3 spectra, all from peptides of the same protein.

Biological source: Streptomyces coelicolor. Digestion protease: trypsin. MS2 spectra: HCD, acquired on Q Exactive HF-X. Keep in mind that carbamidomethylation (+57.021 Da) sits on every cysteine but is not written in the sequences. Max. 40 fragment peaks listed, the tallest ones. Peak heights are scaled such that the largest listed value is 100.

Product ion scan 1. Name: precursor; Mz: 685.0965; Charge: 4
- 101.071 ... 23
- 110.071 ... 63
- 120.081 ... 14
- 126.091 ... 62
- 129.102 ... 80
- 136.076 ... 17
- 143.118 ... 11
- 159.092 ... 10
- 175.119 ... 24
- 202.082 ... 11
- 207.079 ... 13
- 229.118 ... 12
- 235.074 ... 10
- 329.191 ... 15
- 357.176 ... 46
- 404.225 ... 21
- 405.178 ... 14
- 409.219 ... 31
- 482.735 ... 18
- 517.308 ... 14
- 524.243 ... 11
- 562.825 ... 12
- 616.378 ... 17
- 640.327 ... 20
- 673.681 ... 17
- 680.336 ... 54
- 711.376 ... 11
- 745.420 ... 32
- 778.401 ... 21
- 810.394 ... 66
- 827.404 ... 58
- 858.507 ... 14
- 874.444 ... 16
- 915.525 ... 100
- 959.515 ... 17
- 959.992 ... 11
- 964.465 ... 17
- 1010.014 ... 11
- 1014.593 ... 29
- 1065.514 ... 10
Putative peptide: M(+15.99)SK(+42.01)SNLTGIKPQDLTTHFGVDAYR (0.99)
Fragment annotation: {"y14++": 810.394, "Imm-H": 110.071, "Imm-K(ac)-NH3": 126.091, "y7": 827.404, "y6": 680.336, "y3": 409.219, "y1": 175.119, "Imm-Q": 101.071, "y21+++": 778.401, "y11++": 640.327, "y8++": 482.735, "y8": 964.465, "y18+++": 673.681, "Imm-Y": 136.076, "y15++": 874.444, "b3": 405.178, "Imm-F": 120.081, "a2": 207.079, "Imm-K(ac)": 143.118, "internal-SN": 202.082, "y4": 524.243, "y19+++": 711.376, "y18++": 1010.014, "y9": 1065.514, "b2": 235.074}
Probable co-eluting peptide: LDQVGLEVLGTAR [z=2] - b2 229.118, b3 357.176, y4 404.225, y5 517.308, y6 616.378, y7 745.420, y8 858.507, y9 915.525, y10 1014.593

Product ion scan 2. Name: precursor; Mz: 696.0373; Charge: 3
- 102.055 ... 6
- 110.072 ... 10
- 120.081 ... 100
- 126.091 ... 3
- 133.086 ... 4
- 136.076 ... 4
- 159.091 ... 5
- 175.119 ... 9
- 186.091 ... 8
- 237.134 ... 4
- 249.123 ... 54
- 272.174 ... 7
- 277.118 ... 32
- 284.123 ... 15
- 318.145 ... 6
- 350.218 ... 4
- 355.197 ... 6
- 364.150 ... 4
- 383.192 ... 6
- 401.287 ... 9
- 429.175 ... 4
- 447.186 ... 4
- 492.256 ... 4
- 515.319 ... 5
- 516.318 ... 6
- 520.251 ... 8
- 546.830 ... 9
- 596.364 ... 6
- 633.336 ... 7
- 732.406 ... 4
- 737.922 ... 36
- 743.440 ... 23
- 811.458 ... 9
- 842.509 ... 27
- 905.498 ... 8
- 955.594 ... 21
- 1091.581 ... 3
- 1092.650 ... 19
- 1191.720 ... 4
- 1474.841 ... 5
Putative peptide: FESTFPADVHLVGK(+42.01)DILR (0.99)
Fragment annotation: {"Imm-F": 120.081, "a2": 249.123, "y13++": 737.922, "b2": 277.118, "y7": 842.509, "y6": 743.440, "y8": 955.594, "y9": 1092.650, "internal-PAD": 284.123, "Imm-H": 110.072, "y1": 175.119, "y3": 401.287, "y14++": 811.458, "y9++": 546.830, "internal-PADVH": 520.251, "y16++": 905.498, "internal-PADVHL": 633.336, "y4": 516.318, "internal-PADV": 383.192, "Imm-E": 102.055, "y10++": 596.364, "y13": 1474.841, "b4-H2O": 447.186, "internal-VH": 237.134, "y10": 1191.720, "internal-VHL": 350.218, "b3": 364.150, "Imm-K(ac)-NH3": 126.091}

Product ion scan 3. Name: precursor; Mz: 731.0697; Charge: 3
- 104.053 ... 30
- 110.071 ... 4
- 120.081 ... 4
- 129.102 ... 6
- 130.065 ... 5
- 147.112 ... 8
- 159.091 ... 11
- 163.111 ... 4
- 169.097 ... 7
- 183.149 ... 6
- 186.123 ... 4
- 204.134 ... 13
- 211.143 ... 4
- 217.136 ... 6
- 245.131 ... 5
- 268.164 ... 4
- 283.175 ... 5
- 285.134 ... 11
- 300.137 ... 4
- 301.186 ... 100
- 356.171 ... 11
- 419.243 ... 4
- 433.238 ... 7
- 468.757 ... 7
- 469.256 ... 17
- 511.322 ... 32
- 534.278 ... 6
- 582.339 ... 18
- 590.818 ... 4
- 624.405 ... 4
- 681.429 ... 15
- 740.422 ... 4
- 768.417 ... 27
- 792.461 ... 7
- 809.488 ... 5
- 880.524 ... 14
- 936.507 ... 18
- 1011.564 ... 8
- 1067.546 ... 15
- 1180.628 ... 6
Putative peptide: FHAIIWPAMLMAQGLPLPGK (0.99)
Fragment annotation: {"y3": 301.186, "y5": 511.322, "Imm-M": 104.053, "b6": 768.417, "b8": 936.507, "b5": 582.339, "b4": 469.256, "y7": 681.429, "b9": 1067.546, "y9": 880.524, "y2": 204.134, "Imm-W": 159.091, "b3": 356.171, "b2": 285.134, "y10": 1011.564, "y1": 147.112, "internal-PA": 169.097, "b8++": 468.757, "y8-NH3": 792.461, "b7++": 433.238, "internal-LP-CO": 183.149, "b9++": 534.278, "b10": 1180.628, "internal-ML-CO": 217.136, "y1-H2O": 129.102, "y3-H2O": 283.175, "y8": 809.488, "internal-ML": 245.131, "internal-LP": 211.143, "Imm-H": 110.071, "b10++": 590.818, "internal-PAM": 300.137, "Imm-F": 120.081, "internal-GLP": 268.164, "y6": 624.405, "y2-H2O": 186.123, "a6": 740.422}

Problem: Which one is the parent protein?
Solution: Methionine--tRNA ligase (metG, Q9F2I9).

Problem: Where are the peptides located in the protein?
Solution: FESTFPADVHLVGKDILR (263-280), FHAIIWPAMLMAQGLPLPGK (281-300), MSKSNLTGIKPQDLTTHFGVDAYR (314-337).

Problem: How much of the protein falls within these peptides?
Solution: The coverage comes to 62 of 538 residues, or 12%.